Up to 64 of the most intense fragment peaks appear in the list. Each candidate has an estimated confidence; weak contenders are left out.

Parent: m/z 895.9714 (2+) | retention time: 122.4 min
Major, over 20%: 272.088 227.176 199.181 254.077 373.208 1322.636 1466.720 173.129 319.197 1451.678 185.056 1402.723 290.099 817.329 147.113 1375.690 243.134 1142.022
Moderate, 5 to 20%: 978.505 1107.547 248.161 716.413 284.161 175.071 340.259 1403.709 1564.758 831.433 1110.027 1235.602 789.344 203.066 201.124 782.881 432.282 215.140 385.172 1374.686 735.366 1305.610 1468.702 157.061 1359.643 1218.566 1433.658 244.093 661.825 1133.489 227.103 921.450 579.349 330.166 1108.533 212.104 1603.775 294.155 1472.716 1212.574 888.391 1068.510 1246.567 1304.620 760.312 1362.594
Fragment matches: [(147.11, "y1 +K"), (248.16, "y2 +T"), (319.20, "y3 +A"), (432.28, "y4 +L"), (579.35, "y5 +F"), (716.41, "y6 +H"), (831.43, "y7 +D"), (978.51, "y8 +F"), (1107.55, "y9 +E"), (1235.60, "y10 +Q"), (1322.64, "y11 +S"), (661.83, "y11 2+"), (1451.68, "y12 +E"), (1564.76, "y13 +L"), (782.88, "y13 2+"), (227.18, "b2 +LL"), (340.26, "b3 +L"), (1212.57, "b10"), (1359.64, "b11 +F"), (1218.57, "y10-NH3"), (1304.62, "y11-H2O"), (1305.61, "y11-NH3"), (1433.66, "y12-H2O"), (199.18, "a2"), (215.14, "int. LE-CO"), (243.13, "int. LE"), (330.17, "int. LES")]
Top candidate: LLLESQEFDHFLATK (prob. 0.99)
Mods: none; Chemical formula: C83H127N19O25; Calculated monoisotopic mass: 1789.9251 Da; Explained intensity: 45%; Bond coverage: 13 of 14; Species: Rattus norvegicus
Apparently also in the isolation window: DSSLGGDYMGVHPMGLFWSM[+15.9949]KPEK, 3+, precursor 895.74. Ions: b2 203.07, b3 290.10, y3 373.21, y6 735.37, y7 921.45, y8 1068.51, y12 1466.72, y13 1603.78

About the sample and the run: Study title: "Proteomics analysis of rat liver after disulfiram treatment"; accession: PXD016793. organism=Rattus norvegicus. The protease used was trypsin. Measured on Q Exactive (HCD).